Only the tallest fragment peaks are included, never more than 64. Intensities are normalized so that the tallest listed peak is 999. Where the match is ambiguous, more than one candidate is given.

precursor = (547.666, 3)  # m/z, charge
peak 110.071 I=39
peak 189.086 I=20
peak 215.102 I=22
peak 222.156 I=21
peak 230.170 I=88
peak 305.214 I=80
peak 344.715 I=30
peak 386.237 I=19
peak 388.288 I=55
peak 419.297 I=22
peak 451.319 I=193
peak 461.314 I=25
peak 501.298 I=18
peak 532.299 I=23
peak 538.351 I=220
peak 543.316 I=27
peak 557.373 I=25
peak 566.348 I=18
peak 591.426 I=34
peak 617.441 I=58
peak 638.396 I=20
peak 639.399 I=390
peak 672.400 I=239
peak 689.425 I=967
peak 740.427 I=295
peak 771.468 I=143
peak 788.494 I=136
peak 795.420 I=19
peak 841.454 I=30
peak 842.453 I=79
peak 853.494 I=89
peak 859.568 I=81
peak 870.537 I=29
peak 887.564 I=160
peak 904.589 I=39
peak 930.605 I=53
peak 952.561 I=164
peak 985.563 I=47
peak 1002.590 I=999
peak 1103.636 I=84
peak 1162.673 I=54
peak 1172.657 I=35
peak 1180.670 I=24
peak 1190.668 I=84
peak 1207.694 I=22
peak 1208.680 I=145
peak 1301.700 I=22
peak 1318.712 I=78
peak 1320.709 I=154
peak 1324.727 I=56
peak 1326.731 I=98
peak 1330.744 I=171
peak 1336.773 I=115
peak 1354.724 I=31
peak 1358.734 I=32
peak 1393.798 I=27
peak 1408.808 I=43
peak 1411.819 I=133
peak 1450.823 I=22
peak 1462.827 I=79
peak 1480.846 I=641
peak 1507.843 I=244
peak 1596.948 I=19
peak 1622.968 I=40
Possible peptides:
* [TMTpro]-RLDVVDTSK[TMTpro] (0.99)
Chemical formula: C59[13C]14H127N15[15N]4O22 | Protein: Titin (Ttn, A2ASS6) | Residues: 30340-30348
Ion assignments:
peak 110.071 I=39 [unassigned]
peak 189.086 I=20 [int TS]
peak 215.102 I=22 [int DV]
peak 222.156 I=21 [unassigned]
peak 230.170 I=88 [unassigned]
peak 305.214 I=80 [intact tag]
peak 344.715 I=30 [unassigned]
peak 386.237 I=19 [b4-NH3²⁺]
peak 388.288 I=55 [unassigned]
peak 419.297 I=22 [unassigned]
peak 451.319 I=193 [y1]
peak 461.314 I=25 [b1]
peak 501.298 I=18 [unassigned]
peak 532.299 I=23 [unassigned]
peak 538.351 I=220 [y2]
peak 543.316 I=27 [b7-H2O²⁺]
peak 557.373 I=25 [b2-NH3]
peak 566.348 I=18 [unassigned]
peak 591.426 I=34 [unassigned]
peak 617.441 I=58 [unassigned]
peak 638.396 I=20 [unassigned]
peak 639.399 I=390 [y3]
peak 672.400 I=239 [b3-NH3]
peak 689.425 I=967 [b3]
peak 740.427 I=295 [unassigned]
peak 771.468 I=143 [b4-NH3]
peak 788.494 I=136 [b4]
peak 795.420 I=19 [unassigned]
peak 841.454 I=30 [unassigned]
peak 842.453 I=79 [unassigned]
peak 853.494 I=89 [y5]
peak 859.568 I=81 [a5]
peak 870.537 I=29 [b5-NH3]
peak 887.564 I=160 [b5]
peak 904.589 I=39 [unassigned]
peak 930.605 I=53 [unassigned]
peak 952.561 I=164 [y6]
peak 985.563 I=47 [b6-NH3]
peak 1002.590 I=999 [b6]
peak 1103.636 I=84 [b7]
peak 1162.673 I=54 [y8-H2O]
peak 1172.657 I=35 [b8-H2O]
peak 1180.670 I=24 [y8]
peak 1190.668 I=84 [b8]
peak 1207.694 I=22 [unassigned]
peak 1208.680 I=145 [unassigned]
peak 1301.700 I=22 [unassigned]
peak 1318.712 I=78 [unassigned]
peak 1320.709 I=154 [unassigned]
peak 1324.727 I=56 [unassigned]
peak 1326.731 I=98 [unassigned]
peak 1330.744 I=171 [unassigned]
peak 1336.773 I=115 [unassigned]
peak 1354.724 I=31 [unassigned]
peak 1358.734 I=32 [unassigned]
peak 1393.798 I=27 [unassigned]
peak 1408.808 I=43 [unassigned]
peak 1411.819 I=133 [unassigned]
peak 1450.823 I=22 [unassigned]
peak 1462.827 I=79 [unassigned]
peak 1480.846 I=641 [unassigned]
peak 1507.843 I=244 [unassigned]
peak 1596.948 I=19 [unassigned]
peak 1622.968 I=40 [unassigned]

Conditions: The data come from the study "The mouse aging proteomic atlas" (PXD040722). The sample comes from Mus musculus. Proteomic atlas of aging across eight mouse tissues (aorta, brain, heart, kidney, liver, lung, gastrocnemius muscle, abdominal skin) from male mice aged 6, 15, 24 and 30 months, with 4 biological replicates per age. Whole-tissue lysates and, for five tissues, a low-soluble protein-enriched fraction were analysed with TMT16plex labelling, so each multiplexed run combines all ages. Cleavage enzyme: trypsin. The mass spectrometer used for acquisition was Orbitrap Fusion Lumos.